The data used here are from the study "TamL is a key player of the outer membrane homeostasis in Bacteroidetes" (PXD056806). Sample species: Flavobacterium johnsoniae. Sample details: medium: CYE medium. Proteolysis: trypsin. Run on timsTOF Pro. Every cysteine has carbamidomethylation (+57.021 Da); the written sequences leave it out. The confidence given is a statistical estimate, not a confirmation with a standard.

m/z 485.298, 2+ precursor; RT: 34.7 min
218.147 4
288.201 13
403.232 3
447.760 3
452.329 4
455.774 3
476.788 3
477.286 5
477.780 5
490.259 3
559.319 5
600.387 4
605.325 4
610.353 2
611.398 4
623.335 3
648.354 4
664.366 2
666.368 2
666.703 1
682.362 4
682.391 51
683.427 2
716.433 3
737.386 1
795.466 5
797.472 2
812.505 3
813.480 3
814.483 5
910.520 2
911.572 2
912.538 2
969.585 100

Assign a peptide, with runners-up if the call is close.
RPLLSDLR - firm

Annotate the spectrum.
y2 (288.201) | y3 (403.232) | y4 (490.259) | y6 (716.433) | y7 (813.480) | b6 (682.391) | b7 (795.466) | b6-H2O (664.366) | parent-NH3^2+ (476.788) | parent (969.585)

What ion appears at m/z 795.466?
m/z 795.466 is labelled b7, which refers to the first 7 residues (RPLLSDL), charge 1+.